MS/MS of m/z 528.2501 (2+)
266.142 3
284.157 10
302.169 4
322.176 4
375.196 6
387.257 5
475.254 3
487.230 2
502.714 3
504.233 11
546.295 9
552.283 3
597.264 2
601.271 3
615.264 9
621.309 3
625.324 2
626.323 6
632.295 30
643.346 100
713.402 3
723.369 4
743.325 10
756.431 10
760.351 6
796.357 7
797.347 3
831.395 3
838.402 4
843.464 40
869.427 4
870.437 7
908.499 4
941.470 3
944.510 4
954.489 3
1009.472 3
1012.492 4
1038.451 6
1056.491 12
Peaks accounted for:
375.196  y3 +AER
504.233  y4 +E
632.295  y5 +Q
760.351  y6 +Q
831.395  y7 +A
552.283  b5
615.264  y5-NH3
743.325  y6-NH3
Rank 1: [Gln->pyro-Glu]-QIAQQEAER
Confidence in the match: near certain
Monoisotopic mass: 1054.5043 Da
Precursor mass error: -17.7 ppm
Matched intensity: 22%
Backbone bonds with an ion: 5 of 8
Residues whose order the peaks leave open: Q1-I2, A7-R9

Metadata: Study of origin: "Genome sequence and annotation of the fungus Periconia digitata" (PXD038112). Biological source: Periconia digitata. Sample conditions: strain: Y3 (CNCM I-4278); material: mycelium. Protease: trypsin. Instrument for these spectra: timsTOF Pro.